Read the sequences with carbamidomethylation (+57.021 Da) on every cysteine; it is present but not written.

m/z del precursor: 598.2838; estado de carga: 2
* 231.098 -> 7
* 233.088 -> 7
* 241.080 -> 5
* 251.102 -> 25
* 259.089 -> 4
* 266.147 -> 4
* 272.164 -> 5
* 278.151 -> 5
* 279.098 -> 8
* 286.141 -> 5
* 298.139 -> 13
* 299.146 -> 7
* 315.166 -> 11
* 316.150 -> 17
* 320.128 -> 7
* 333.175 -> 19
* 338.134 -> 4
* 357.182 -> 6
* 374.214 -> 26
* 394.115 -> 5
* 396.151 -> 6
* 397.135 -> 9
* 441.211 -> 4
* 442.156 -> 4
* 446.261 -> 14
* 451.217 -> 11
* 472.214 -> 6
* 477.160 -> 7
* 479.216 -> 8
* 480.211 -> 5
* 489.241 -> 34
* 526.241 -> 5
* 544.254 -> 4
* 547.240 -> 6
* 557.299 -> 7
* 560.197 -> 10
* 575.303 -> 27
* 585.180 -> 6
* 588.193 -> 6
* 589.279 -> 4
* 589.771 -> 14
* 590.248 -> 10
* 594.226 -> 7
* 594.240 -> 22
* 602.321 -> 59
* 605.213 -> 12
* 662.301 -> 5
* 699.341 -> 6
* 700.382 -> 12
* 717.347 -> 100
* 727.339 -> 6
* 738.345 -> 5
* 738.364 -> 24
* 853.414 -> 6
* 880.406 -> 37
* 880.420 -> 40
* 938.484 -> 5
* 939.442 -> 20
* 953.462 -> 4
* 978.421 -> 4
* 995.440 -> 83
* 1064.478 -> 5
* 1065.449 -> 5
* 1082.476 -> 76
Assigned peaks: [(374.214, "y3"), (489.241, "y4"), (602.321, "y5"), (717.347, "y6"), (880.420, "y7"), (995.440, "y8"), (1082.476, "y9"), (316.150, "b3"), (479.216, "b4"), (594.240, "b5"), (357.182, "y3-NH3"), (472.214, "y4-NH3"), (699.341, "y6-H2O"), (978.421, "y8-NH3"), (1065.449, "y9-NH3"), (298.139, "b3-H2O"), (451.217, "a4"), (589.279, "parent-H2O++"), (589.771, "parent-NH3++"), (251.102, "int(DY-CO)"), (279.098, "int(DY)")]
Candidates: {"LSDYDLDQAR": "confident, 99%"}
Modifications: none; Chemical formula: C50H78N14O20; Theoretical neutral mass: 1194.5517 Da; Bond coverage: 7 of 9; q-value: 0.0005; From protein: 2-oxoglutarate-dependent ethylene/succinate-forming enzyme (CCNA_00200, A0A0H3C4P2); Species: Caulobacter vibrioides; Peptide ends: one end was not made by the enzyme; Residues whose order the peaks leave open: Q8-R10

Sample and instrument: Origin (species): Caulobacter vibrioides NA1000. Sample conditions: strain: NA1000; material: whole cells. Proteins were digested with trypsin. Source instrument: timsTOF Pro.